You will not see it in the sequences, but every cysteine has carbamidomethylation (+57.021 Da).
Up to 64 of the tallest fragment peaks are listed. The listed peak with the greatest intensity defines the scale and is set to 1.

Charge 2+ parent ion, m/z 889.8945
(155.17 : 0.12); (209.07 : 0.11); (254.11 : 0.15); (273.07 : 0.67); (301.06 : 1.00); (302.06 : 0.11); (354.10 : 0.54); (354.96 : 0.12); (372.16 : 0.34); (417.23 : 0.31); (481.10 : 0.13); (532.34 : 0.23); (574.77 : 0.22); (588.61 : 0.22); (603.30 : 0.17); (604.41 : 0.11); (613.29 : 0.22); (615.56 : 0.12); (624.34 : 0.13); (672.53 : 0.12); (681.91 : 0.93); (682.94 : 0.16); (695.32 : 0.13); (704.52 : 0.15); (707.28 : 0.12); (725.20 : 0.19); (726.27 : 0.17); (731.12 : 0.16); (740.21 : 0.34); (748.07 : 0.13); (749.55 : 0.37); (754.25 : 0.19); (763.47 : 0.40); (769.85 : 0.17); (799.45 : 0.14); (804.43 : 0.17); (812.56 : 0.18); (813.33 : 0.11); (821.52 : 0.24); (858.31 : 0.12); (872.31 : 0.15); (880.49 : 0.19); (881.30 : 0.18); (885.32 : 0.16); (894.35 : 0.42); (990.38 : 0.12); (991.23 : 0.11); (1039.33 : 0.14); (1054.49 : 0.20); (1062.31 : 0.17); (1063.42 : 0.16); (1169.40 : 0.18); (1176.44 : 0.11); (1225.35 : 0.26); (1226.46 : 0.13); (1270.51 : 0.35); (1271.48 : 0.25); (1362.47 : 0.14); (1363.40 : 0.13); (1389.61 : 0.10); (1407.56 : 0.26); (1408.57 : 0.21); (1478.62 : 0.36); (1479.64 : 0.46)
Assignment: HYAHTDCPGHADYVK[Label:13C(6)15N(2)], probability 99%
Modified residues: a heavy SILAC label on K15; Theoretical neutral mass: 1777.7722 Da; Mass error: +1.3 ppm; Share of listed intensity explained: 64%; Cleavages seen: 13 of 14; Protein's organism: Homo sapiens; Order taken from the database: P8-G9
Peak assignments: {"y1": 155.17, "y2": 254.11, "y3": 417.23, "y4": 532.34, "y5": 603.30, "y6": 740.21, "y8": 894.35, "y9": 1054.49, "y10": 1169.40, "y11": 1270.51, "y12": 1407.56, "y12^2": 704.52, "y13": 1478.62, "y14^2": 821.52, "b2": 301.06, "b3": 372.16, "b6": 725.20, "b7": 885.32, "b9": 1039.33, "b10": 1176.44, "b11^2": 624.34, "b12": 1362.47, "b12^2": 681.91, "b13^2": 763.47, "y12-H2O": 1389.61, "b3-H2O": 354.10, "b6-H2O": 707.28, "a2": 273.07, "a4": 481.10, "b3-H2O isotope": 354.96, "y11 isotope": 1271.48, "b12 isotope": 1363.40, "y12 isotope": 1408.57}

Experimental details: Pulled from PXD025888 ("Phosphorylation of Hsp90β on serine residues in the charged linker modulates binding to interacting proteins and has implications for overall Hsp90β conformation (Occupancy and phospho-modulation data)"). The sample analysed here came from Homo sapiens. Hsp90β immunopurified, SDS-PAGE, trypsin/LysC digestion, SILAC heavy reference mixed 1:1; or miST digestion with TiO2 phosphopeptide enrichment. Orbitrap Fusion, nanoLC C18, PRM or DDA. These spectra were measured on Orbitrap Fusion. Fragment tolerance: 0.5 m/z.